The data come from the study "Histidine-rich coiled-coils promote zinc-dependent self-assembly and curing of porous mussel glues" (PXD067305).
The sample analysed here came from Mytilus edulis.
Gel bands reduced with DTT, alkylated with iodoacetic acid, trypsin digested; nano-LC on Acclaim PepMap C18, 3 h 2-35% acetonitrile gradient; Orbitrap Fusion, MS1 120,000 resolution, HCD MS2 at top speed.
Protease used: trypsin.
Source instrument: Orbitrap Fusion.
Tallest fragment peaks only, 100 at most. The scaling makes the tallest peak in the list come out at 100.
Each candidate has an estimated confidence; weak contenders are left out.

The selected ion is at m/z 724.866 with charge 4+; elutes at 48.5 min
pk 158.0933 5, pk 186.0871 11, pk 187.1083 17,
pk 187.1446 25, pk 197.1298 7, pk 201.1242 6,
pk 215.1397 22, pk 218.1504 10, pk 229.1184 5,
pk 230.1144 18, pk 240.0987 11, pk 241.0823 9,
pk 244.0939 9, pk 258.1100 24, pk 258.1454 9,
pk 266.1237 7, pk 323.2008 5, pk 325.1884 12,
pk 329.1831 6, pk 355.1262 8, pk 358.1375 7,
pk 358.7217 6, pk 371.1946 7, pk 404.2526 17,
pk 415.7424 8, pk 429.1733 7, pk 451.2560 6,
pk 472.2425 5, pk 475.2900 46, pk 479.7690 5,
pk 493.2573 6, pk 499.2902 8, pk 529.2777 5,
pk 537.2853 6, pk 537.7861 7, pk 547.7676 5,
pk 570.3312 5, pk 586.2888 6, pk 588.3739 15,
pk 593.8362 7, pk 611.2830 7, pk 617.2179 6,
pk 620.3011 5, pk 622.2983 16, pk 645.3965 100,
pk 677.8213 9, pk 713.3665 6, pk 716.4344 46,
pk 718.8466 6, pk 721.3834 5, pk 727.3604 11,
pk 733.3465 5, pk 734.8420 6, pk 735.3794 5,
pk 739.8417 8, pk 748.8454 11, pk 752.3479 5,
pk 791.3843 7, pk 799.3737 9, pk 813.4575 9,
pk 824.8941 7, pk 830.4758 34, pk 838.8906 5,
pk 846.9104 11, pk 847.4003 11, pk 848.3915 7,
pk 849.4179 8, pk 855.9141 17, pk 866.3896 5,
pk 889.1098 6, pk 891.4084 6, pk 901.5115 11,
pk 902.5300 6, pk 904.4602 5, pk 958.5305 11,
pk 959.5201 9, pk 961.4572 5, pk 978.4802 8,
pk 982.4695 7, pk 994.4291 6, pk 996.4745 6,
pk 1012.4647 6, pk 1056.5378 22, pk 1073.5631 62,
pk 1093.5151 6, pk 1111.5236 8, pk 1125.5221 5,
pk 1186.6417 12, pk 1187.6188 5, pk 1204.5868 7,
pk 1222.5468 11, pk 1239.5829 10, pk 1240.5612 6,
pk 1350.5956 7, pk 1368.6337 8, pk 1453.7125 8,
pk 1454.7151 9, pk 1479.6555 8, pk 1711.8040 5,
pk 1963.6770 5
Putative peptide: LTQENFDLQHQVQELDGANAGLAK(+58.01)AK, 0.60; alternatively LTQENFDLQHQVQELDGANAGLAKAK(+58.01), 0.15; alternatively other, 0.25
The doubt is over which residue is modified.
Neutral mass: 2895.435 Da
Ion assignments for the leading candidate:
int AN-CO: 158.0933
int AN: 186.0871
a2: 187.1446
b2-H2O: 197.1298
y2-NH3: 201.1242
b2: 215.1397
y2: 218.1504
int DL: 229.1184
int TQ: 230.1144
int QE-H2O: 240.0987
int EN: 244.0939
int QE: 258.1100
int AK(+58.01): 258.1454
int QH: 266.1237
y6^2: 323.2008
b3-H2O: 325.1884
int AK(+58.01)A: 329.1831
int DGAN: 358.1375
y7^2: 358.7217
int QEL: 371.1946
y3: 404.2526
y8^2: 415.7424
y9^2: 451.2560
b4: 472.2425
y4: 475.2900
y10^2: 479.7690
int QHQV: 493.2573
y11^2: 537.2853
y11^2 isotope: 537.7861
b5: 586.2888
y5: 588.3739
y12^2: 593.8362
y6: 645.3965
b11^2: 677.8213
y14-H2O^2: 713.3665
y7: 716.4344
b12-NH3^2: 718.8466
b12^2: 727.3604
b6: 733.3465
b13^2: 791.3843
y8-NH3: 813.4575
y8: 830.4758
b14-H2O^2: 846.9104
b14-NH3^2: 847.4003
b7: 848.3915
b14^2: 855.9141
y9: 901.5115
y17^2: 904.4602
y10: 958.5305
b8: 961.4572
y11-NH3: 1056.5378
y11: 1073.5631
y12: 1186.6417
y22-NH3^2: 1204.5868
b12: 1453.7125
b12 isotope: 1454.7151